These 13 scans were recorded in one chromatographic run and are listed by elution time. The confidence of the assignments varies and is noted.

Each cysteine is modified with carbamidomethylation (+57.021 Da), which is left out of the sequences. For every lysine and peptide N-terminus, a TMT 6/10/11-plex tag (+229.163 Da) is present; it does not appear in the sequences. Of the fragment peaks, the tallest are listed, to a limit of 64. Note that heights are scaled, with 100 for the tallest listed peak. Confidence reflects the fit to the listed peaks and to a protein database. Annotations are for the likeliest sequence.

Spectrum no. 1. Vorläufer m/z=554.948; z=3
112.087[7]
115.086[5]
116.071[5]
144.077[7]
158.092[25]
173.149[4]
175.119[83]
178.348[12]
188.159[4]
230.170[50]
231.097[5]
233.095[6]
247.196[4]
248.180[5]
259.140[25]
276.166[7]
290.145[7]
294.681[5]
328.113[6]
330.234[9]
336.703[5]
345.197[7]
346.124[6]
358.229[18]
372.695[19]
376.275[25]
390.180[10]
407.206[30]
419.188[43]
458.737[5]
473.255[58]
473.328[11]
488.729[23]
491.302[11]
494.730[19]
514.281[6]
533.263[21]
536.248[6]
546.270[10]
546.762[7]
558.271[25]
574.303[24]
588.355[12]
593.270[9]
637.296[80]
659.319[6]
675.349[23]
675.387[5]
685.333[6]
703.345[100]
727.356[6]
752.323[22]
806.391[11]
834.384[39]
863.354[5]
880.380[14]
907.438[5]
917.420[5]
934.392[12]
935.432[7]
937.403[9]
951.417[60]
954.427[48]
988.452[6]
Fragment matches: 376.275 [y1]; 491.302 [y2]; 588.355 [y3]; 294.681 [y3^2]; 675.387 [y4]; 372.695 [b4^2]; 988.452 [b6]; 494.730 [b6^2]; 727.356 [b4-NH3]; 112.087 [imm. R-NH3]; 230.170 [cleaved tag]
Best match: RNEDEDSPN[Deamidated]K
Conf.: 65%
Measured neutral mass: 1661.822 Da

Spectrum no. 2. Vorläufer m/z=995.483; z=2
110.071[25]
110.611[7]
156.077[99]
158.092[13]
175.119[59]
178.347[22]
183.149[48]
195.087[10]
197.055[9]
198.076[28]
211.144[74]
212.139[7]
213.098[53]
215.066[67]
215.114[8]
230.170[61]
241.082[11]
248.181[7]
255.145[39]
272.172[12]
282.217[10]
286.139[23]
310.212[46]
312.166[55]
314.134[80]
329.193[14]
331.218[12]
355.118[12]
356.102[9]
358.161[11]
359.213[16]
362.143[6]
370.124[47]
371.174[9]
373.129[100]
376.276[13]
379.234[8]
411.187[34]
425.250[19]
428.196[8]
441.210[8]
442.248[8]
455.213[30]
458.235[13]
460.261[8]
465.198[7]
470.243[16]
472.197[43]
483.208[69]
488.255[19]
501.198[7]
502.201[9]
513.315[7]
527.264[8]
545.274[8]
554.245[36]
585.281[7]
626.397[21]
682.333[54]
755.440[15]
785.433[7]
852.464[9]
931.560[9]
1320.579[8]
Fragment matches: 175.119 [y1]; 458.235 [y4]; 359.213 [b1]; 488.255 [b2]; 158.092 [y1-NH3]; 441.210 [y4-NH3]; 470.243 [b2-H2O]; 331.218 [a1]; 460.261 [a2]; 230.170 [cleaved tag]
Best match: EELNCEAEGGLVPADR picked at isotope +2
Conf.: 80%
Measured neutral mass: 1988.951 Da (M+2 peak)

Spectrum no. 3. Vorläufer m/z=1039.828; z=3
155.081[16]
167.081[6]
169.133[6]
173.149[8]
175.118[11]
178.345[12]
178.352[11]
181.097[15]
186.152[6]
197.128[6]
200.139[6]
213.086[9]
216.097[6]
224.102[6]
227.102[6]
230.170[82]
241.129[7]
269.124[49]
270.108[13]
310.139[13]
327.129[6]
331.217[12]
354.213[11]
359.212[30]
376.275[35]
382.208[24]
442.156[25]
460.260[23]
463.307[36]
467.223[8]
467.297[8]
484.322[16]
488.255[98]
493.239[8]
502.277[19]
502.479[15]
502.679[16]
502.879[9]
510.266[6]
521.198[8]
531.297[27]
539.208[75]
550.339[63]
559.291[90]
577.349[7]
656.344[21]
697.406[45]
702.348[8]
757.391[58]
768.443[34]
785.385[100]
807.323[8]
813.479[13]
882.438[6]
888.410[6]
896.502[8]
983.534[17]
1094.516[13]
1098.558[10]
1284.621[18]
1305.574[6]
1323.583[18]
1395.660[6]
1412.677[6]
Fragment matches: 376.275 [y1]; 463.307 [y2]; 550.339 [y3]; 697.406 [y4]; 768.443 [y5]; 896.502 [y6]; 983.534 [y7]; 1098.558 [y8]; 1284.621 [y10]; 1412.677 [y11]; 359.212 [b1]; 488.255 [b2]; 559.291 [b3]; 656.344 [b4]; 785.385 [b5]; 882.438 [b6]; 1094.516 [b8]; 1323.583 [b11]; 1395.660 [y11-NH3]; 1305.574 [b11-H2O]; 331.217 [a1]; 460.260 [a2]; 531.297 [a3]; 757.391 [a5]; 155.081 [int. PG]; 213.086 [int. PD]; 216.097 [int. SQ]; 227.102 [int. PE]; 269.124 [int. PGN]; 270.108 [int. PDG]; 310.139 [int. PPD]; 327.129 [int. PDGG]; 382.208 [int. PGNL]; 442.156 [int. PDGGD]; 510.266 [int. PGNLQ]; 539.208 [int. PPDGGD]; 230.170 [cleaved tag]
Best match: EEAPEPPDGGDPGNLQGEDSQAFSSK picked at isotope +1
Conf.: 98%
Share of listed intensity explained: 81%
Cleavages seen: 18 of 25
Taxon: Homo sapiens
Measured neutral mass: 3116.462 Da (M+1 peak)

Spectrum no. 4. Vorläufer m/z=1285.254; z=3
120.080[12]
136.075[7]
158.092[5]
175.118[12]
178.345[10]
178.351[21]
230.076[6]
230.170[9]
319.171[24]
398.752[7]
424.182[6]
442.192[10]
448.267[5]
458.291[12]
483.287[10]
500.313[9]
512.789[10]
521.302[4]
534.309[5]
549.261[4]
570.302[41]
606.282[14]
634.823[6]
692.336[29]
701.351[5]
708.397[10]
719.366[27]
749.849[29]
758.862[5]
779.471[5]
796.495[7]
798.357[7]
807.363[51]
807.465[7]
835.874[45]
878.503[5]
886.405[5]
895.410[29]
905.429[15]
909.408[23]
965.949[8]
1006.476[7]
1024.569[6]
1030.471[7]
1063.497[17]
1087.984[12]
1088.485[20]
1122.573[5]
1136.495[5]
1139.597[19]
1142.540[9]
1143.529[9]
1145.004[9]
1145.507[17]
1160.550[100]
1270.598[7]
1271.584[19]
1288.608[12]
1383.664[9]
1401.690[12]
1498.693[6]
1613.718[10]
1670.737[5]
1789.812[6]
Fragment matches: 175.118 [y1]; 319.171 [y3]; 549.261 [y5]; 606.282 [y6]; 719.366 [y7]; 905.429 [y9]; 1006.476 [y10]; 1063.497 [y11]; 1160.550 [y12]; 1288.608 [y13]; 1401.690 [y14]; 701.351 [y14^2]; 500.313 [b3]; 448.267 [b7^2]; 1024.569 [b8]; 512.789 [b8^2]; 1139.597 [b9]; 570.302 [b9^2]; 634.823 [b10^2]; 1383.664 [b11]; 692.336 [b11^2]; 1498.693 [b12]; 749.849 [b12^2]; 1613.718 [b13]; 807.363 [b13^2]; 1670.737 [b14]; 835.874 [b14^2]; 909.408 [b15^2]; 965.949 [b16^2]; 1030.471 [b17^2]; 1087.984 [b18^2]; 1145.004 [b19^2]; 158.092 [y1-NH3]; 1142.540 [y12-H2O]; 1143.529 [y12-NH3]; 1270.598 [y13-H2O]; 1271.584 [y13-NH3]; 483.287 [b3-NH3]; 708.397 [b5-NH3]; 807.465 [b6-NH3]; 878.503 [b7-NH3]; 1122.573 [b9-NH3]; 798.357 [b13-H2O^2]; 1136.495 [b19-NH3^2]; 230.076 [int. DN]; 442.192 [int. PGTGE]; 120.080 [imm. F]; 136.075 [imm. Y]; 230.170 [cleaved tag]; 1088.485 [b18^2 iso1]; 1145.507 [b19^2 iso1]
Best match: GGRPQVAEDEDDDGFIEDNYIQPGTGELGTEGSR picked at isotope +1
Conf.: 70%
Lower-ranked matches: GGRPQVAEDEDDDGFIEDN[Deamidated]YIQPGTGELGTEGSR 25%
The extra dalton could be deamidation or an isotope peak.
Taxon: Homo sapiens
Measured neutral mass: 3852.740 Da (M+1 peak)

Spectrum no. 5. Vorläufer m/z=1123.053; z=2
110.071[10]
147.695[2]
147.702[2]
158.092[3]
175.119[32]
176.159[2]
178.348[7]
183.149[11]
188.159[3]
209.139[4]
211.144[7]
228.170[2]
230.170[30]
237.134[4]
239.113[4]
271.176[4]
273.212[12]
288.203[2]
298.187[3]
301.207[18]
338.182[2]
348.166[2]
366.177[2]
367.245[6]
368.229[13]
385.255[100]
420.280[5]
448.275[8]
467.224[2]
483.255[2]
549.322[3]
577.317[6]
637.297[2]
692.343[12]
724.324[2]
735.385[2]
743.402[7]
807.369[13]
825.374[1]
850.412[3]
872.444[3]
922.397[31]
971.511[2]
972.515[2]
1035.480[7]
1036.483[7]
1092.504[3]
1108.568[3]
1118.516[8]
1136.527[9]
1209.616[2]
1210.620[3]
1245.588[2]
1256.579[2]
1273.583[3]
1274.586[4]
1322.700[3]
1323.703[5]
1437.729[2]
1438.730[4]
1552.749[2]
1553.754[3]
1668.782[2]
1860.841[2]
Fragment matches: 175.119 [y1]; 288.203 [y2]; 385.255 [y3]; 743.402 [y7]; 872.444 [y8]; 971.511 [y9]; 1108.568 [y10]; 1209.616 [y11]; 1322.700 [y12]; 1437.729 [y13]; 1552.749 [y14]; 301.207 [b1]; 448.275 [b2]; 577.317 [b3]; 692.343 [b4]; 807.369 [b5]; 922.397 [b6]; 1035.480 [b7]; 1136.527 [b8]; 1273.583 [b9]; 637.297 [b9^2]; 158.092 [y1-NH3]; 271.176 [y2-NH3]; 367.245 [y3-H2O]; 368.229 [y3-NH3]; 483.255 [y4-NH3]; 1118.516 [b8-H2O]; 273.212 [a1]; 420.280 [a2]; 549.322 [a3]; 1245.588 [a9]; 183.149 [int. PI-CO]; 209.139 [int. HV-CO]; 211.144 [int. PI]; 237.134 [int. HV]; 239.113 [int. TH]; 338.182 [int. THV]; 348.166 [int. HVE-H2O]; 366.177 [int. HVE]; 467.224 [int. DITH]; 110.071 [imm. H]; 230.170 [cleaved tag]; 972.515 [y9 iso1]; 1036.483 [b7 iso1]; 1210.620 [y11 iso1]; 1274.586 [b9 iso1]; 1323.703 [y12 iso1]; 1438.730 [y13 iso1]; 1553.754 [y14 iso1]
Best match: AFEDDDITHVEGSVDPIR picked at isotope +1
Conf.: 99%
Share of listed intensity explained: 92%
Cleavages seen: 14 of 17
Measured neutral mass: 2244.091 Da (M+1 peak)

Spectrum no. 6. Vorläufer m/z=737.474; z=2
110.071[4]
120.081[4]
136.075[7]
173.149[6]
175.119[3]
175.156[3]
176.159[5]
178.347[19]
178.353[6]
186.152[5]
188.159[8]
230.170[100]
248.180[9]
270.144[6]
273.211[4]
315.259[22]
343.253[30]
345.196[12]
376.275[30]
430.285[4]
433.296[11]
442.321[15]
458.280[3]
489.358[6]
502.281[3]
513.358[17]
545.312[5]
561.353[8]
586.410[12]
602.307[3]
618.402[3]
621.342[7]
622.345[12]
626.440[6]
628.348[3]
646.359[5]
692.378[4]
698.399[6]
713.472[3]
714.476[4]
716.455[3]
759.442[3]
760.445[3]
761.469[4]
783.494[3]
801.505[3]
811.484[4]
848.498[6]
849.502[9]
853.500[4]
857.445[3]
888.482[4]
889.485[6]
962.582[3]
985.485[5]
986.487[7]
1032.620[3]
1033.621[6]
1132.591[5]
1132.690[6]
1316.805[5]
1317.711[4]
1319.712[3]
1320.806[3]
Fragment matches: 376.275 [y1]; 433.296 [y2]; 561.353 [y3]; 761.469 [y5]; 848.498 [y6]; 1032.620 [y8]; 343.253 [b1]; 442.321 [b2]; 513.358 [b3]; 626.440 [b4]; 713.472 [b5]; 315.259 [a1]; 230.170 [cleaved tag]
Best match: IVAISSIQGK
Conf.: 99%
Share of listed intensity explained: 48%
Cleavages seen: 8 of 9
Measured neutral mass: 1472.933 Da

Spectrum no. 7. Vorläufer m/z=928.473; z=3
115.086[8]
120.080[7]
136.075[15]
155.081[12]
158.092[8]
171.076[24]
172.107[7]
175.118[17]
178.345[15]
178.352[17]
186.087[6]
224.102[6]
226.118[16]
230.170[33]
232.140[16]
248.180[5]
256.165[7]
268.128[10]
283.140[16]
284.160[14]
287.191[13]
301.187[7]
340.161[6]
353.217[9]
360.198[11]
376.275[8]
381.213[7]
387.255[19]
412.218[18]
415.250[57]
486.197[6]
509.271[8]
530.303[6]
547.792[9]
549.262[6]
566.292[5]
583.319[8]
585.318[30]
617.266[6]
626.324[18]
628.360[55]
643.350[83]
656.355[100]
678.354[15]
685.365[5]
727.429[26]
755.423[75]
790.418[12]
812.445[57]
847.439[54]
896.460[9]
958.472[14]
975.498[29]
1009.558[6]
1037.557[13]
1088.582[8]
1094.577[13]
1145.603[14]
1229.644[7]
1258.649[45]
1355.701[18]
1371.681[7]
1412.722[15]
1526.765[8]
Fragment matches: 175.118 [y1]; 232.140 [y2]; 360.198 [y3]; 530.303 [y5]; 643.350 [y6]; 790.418 [y7]; 847.439 [y8]; 975.498 [y9]; 1088.582 [y10]; 1145.603 [y11]; 1258.649 [y12]; 1355.701 [y13]; 678.354 [y13^2]; 1412.722 [y14]; 1526.765 [y15]; 287.191 [b1]; 415.250 [b2]; 585.318 [b4]; 656.355 [b5]; 755.423 [b6]; 812.445 [b7]; 1037.557 [b9]; 1094.577 [b10]; 1371.681 [b12]; 158.092 [y1-NH3]; 626.324 [y6-NH3]; 958.472 [y9-NH3]; 387.255 [a2]; 628.360 [a5]; 727.429 [a6]; 1009.558 [a9]; 155.081 [int. GP]; 171.076 [int. P[Oxidation]G]; 186.087 [int. QG]; 226.118 [int. PQ]; 268.128 [int. GPP[Oxidation]]; 283.140 [int. GPQ]; 284.160 [int. P[Oxidation]GL]; 340.161 [int. GPQG]; 381.213 [int. PP[Oxidation]GL]; 412.218 [int. P[Oxidation]GLQ]; 509.271 [int. PP[Oxidation]GLQ]; 566.292 [int. PP[Oxidation]GLQG]; 617.266 [int. PQGYNG]; 120.080 [imm. F]; 136.075 [imm. Y]; 230.170 [cleaved tag]
Best match: GQP[Oxidation]GAVGPQGYNGPP[Oxidation]GLQGFP[Oxidation]GLQGR
Conf.: 75%
Measured neutral mass: 2782.397 Da

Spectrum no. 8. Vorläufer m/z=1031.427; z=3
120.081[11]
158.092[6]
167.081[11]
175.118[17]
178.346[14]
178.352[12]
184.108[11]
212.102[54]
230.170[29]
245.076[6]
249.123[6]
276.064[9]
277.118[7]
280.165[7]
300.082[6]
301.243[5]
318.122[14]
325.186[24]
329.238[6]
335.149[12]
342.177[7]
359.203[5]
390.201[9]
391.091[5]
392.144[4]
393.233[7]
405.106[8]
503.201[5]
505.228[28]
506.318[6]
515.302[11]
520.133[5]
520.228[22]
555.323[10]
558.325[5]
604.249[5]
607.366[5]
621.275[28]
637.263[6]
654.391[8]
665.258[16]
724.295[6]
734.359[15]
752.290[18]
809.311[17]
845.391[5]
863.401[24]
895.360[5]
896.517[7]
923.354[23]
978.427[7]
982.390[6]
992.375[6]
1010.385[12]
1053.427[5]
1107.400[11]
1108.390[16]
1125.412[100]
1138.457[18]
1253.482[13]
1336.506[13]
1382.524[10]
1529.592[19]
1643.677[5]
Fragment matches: 175.118 [y1]; 335.149 [y2]; 520.228 [y4]; 621.275 [y5]; 734.359 [y6]; 863.401 [y7]; 978.427 [y8]; 1138.457 [y9]; 1253.482 [y10]; 1382.524 [y11]; 1529.592 [y12]; 390.201 [b1]; 505.228 [b2]; 665.258 [b3]; 752.290 [b4]; 809.311 [b5]; 923.354 [b6]; 1010.385 [b7]; 1125.412 [b8]; 1336.506 [b10]; 158.092 [y1-NH3]; 318.122 [y2-NH3]; 503.201 [y4-NH3]; 604.249 [y5-NH3]; 845.391 [y7-H2O]; 992.375 [b7-H2O]; 1107.400 [b8-H2O]; 1108.390 [b8-NH3]; 637.263 [a3]; 724.295 [a4]; 895.360 [a6]; 982.390 [a7]; 184.108 [int. PN-CO]; 212.102 [int. PN]; 245.076 [int. ED]; 249.123 [int. FE-CO]; 276.064 [int. DC]; 277.118 [int. FE]; 325.186 [int. PNL]; 391.091 [int. DCD]; 392.144 [int. FED]; 405.106 [int. EDC]; 520.133 [int. EDCD]; 120.081 [imm. F]; 230.170 [cleaved tag]
Best match: CDCSGNSDPNLIFEDCDEITGQCR picked at isotope +1
Conf.: 99%
Share of listed intensity explained: 83%
Cleavages seen: 20 of 23
Taxon: Mus musculus
Measured neutral mass: 3091.259 Da (M+1 peak)

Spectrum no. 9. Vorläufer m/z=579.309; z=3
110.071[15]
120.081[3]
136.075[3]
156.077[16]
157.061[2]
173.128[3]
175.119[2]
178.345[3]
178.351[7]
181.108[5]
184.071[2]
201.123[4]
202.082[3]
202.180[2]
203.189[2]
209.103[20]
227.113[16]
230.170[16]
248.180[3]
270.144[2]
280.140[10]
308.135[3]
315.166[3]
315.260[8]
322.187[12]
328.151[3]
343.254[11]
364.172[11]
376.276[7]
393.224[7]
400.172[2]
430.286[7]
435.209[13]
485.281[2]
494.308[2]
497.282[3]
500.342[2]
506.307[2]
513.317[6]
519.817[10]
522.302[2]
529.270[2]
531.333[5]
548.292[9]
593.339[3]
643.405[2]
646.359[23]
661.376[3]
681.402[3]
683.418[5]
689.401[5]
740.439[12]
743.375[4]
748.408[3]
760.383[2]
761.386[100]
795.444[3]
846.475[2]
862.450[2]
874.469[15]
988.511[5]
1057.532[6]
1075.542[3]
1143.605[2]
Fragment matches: 156.077 [y1]; 227.113 [y2]; 364.172 [y3]; 435.209 [y4]; 548.292 [y5]; 661.376 [y6]; 748.408 [y7]; 862.450 [y8]; 343.254 [b1]; 430.286 [b2]; 531.333 [b3]; 646.359 [b4]; 761.386 [b5]; 874.469 [b6]; 988.511 [b7]; 1075.542 [b8]; 209.103 [y2-H2O]; 513.317 [b3-H2O]; 743.375 [b5-H2O]; 1057.532 [b8-H2O]; 315.260 [a1]; 846.475 [a6]; 173.128 [int. SL-CO]; 184.071 [int. NS-H2O]; 201.123 [int. SL]; 202.082 [int. NS]; 280.140 [int. AHA]; 315.166 [int. LNS]; 322.187 [int. IAH]; 393.224 [int. IAHA]; 110.071 [imm. H]; 230.170 [cleaved tag]
Best match: LSTDDLNSLIAHAH
Conf.: 99%
Share of listed intensity explained: 76%
Cleavages seen: 13 of 13
Measured neutral mass: 1734.905 Da

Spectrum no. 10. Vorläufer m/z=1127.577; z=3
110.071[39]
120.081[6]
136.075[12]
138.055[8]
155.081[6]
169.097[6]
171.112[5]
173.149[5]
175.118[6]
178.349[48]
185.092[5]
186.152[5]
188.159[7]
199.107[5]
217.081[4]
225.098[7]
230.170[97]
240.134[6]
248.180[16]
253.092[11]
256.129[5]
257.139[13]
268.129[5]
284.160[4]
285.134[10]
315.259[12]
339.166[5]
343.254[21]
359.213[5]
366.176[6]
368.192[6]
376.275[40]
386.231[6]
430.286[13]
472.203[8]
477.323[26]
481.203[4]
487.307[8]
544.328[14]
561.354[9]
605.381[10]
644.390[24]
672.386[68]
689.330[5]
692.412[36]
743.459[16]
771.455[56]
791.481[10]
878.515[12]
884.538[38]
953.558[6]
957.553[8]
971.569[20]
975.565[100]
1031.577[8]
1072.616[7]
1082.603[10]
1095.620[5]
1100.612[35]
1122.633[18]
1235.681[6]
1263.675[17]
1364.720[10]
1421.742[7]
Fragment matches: 376.275 [y1]; 477.323 [y2]; 605.381 [y3]; 692.412 [y4]; 791.481 [y5]; 878.515 [y6]; 975.565 [y7]; 1122.633 [y8]; 343.254 [b1]; 430.286 [b2]; 487.307 [b3]; 544.328 [b4]; 672.386 [b5]; 771.455 [b6]; 884.538 [b7]; 971.569 [b8]; 1100.612 [b9]; 1263.675 [b10]; 1364.720 [b11]; 1421.742 [b12]; 957.553 [y7-H2O]; 953.558 [b8-H2O]; 1082.603 [b9-H2O]; 315.259 [a1]; 644.390 [a5]; 743.459 [a6]; 1072.616 [a9]; 1235.681 [a10]; 155.081 [int. GP]; 171.112 [int. PT-CO]; 185.092 [int. PS]; 199.107 [int. PT]; 217.081 [int. SE]; 225.098 [int. DH-CO]; 253.092 [int. DH]; 256.129 [int. TGP]; 257.139 [int. HF-CO]; 284.160 [int. PSV]; 285.134 [int. HF]; 366.176 [int. LDH]; 472.203 [int. PTSAD]; 481.203 [int. DLDH]; 110.071 [imm. H]; 120.081 [imm. F]; 136.075 [imm. Y]; 230.170 [cleaved tag]
Best match: LSGGQVLSEYTGPTSADLDHFPSVSQTK picked at isotope +1
Conf.: 90%
Share of listed intensity explained: 85%
Cleavages seen: 20 of 27
Taxon: Homo sapiens
Measured neutral mass: 3379.709 Da (M+1 peak)

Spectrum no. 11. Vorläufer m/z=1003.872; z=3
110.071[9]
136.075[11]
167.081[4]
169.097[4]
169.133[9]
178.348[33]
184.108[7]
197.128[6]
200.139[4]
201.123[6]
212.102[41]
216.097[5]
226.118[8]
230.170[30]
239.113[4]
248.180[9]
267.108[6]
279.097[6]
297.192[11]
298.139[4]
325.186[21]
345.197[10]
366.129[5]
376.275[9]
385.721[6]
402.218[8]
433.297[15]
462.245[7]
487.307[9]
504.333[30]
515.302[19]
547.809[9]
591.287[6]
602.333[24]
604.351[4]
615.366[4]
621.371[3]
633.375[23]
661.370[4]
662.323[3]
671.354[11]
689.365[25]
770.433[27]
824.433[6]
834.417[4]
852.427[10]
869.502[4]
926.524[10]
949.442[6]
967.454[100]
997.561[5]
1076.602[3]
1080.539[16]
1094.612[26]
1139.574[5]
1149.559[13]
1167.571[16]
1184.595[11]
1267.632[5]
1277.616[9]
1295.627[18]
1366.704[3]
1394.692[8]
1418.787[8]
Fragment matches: 376.275 [y1]; 433.297 [y2]; 504.333 [y3]; 633.375 [y4]; 770.433 [y5]; 385.721 [y5^2]; 869.502 [y6]; 926.524 [y7]; 997.561 [y8]; 1094.612 [y9]; 547.809 [y9^2]; 604.351 [y10^2]; 661.370 [y11^2]; 1418.787 [y12]; 345.197 [b1]; 402.218 [b2]; 515.302 [b3]; 602.333 [b4]; 689.365 [b5]; 852.427 [b6]; 967.454 [b7]; 1080.539 [b8]; 1167.571 [b9]; 1295.627 [b10]; 1394.692 [b11]; 615.366 [y4-H2O]; 1076.602 [y9-H2O]; 671.354 [b5-H2O]; 834.417 [b6-H2O]; 949.442 [b7-H2O]; 1149.559 [b9-H2O]; 1277.616 [b10-H2O]; 487.307 [a3]; 824.433 [a6]; 1139.574 [a9]; 1267.632 [a10]; 1366.704 [a11]; 169.097 [int. PA]; 169.133 [int. VP-CO]; 184.108 [int. PN-CO]; 197.128 [int. VP]; 201.123 [int. LS]; 212.102 [int. PN]; 216.097 [int. SQ]; 226.118 [int. PAG]; 239.113 [int. HE-CO]; 267.108 [int. HE]; 279.097 [int. YD]; 325.186 [int. QVP]; 366.129 [int. SYD]; 462.245 [int. PAGVH]; 591.287 [int. PAGVHE]; 110.071 [imm. H]; 136.075 [imm. Y]; 230.170 [cleaved tag]
Best match: DGLSSYDLSQVPVPNLPAGVHEAGK picked at isotope +1
Conf.: 99%
Share of listed intensity explained: 90%
Cleavages seen: 23 of 24
Measured neutral mass: 3008.594 Da (M+1 peak)

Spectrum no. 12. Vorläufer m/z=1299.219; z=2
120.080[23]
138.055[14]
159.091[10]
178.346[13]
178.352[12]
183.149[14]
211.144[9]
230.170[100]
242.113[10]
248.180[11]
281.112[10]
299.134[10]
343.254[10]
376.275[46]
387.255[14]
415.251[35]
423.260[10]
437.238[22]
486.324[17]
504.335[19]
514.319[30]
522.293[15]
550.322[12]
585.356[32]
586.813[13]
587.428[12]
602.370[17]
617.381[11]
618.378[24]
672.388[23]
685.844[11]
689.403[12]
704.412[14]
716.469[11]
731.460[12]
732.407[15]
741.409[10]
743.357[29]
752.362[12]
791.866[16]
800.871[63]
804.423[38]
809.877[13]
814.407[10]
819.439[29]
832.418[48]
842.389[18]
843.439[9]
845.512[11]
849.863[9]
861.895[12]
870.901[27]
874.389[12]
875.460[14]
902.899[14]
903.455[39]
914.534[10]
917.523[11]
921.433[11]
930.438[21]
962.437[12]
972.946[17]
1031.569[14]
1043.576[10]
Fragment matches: 376.275 [y1]; 504.335 [y3]; 618.378 [y4]; 731.460 [y5]; 917.523 [y7]; 1031.569 [y8]; 415.251 [b2]; 514.319 [b3]; 585.356 [b4]; 672.388 [b5]; 832.418 [b6]; 903.455 [b7]; 814.407 [b6-H2O]; 387.255 [a2]; 486.324 [a3]; 804.423 [a6]; 875.460 [a7]; 437.238 [int. PPLE]; 550.322 [int. PPLEI]; 230.170 [cleaved tag]
Best match: GQVASCAPPLEILNGEINGAK picked at isotope +1
Conf.: 90%
Share of listed intensity explained: 46%
Cleavages seen: 12 of 20
Taxon: Mus musculus
Measured neutral mass: 2596.423 Da (M+1 peak)

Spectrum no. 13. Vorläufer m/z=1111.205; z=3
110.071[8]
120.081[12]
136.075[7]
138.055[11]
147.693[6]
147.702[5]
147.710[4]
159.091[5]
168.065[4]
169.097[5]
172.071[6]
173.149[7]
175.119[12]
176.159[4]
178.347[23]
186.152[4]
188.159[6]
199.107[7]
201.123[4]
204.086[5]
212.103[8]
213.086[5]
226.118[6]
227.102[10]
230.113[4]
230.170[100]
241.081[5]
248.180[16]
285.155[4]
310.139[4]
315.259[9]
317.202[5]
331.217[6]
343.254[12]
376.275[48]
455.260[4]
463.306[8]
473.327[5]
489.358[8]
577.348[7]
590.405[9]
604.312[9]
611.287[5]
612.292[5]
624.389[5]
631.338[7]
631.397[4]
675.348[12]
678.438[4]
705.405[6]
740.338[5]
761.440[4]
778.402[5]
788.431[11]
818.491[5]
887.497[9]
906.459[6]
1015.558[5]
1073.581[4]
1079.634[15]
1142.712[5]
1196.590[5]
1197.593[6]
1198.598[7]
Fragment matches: 376.275 [y1]; 463.306 [y2]; 577.348 [y3]; 705.405 [y4]; 818.491 [y5]; 331.217 [b1]; 631.338 [b3]; 778.402 [b4]; 906.459 [b5]; 611.287 [b8^2]; 455.260 [int. VLQN]; 110.071 [imm. H]; 120.081 [imm. F]; 136.075 [imm. Y]; 159.091 [imm. W]; 230.170 [cleaved tag]
Best match: TYHFQAEDEQECQIWMSVLQNSK picked at isotope +2
Conf.: 90%
Share of listed intensity explained: 41%
Cleavages seen: 10 of 22
Measured neutral mass: 3330.593 Da (M+2 peak)

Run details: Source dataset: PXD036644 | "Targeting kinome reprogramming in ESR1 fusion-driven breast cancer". Organisms in this study: Homo sapiens and Mus musculus. Cleavage enzyme: trypsin. Instrument: LTQ Orbitrap (fragmentation by HCD).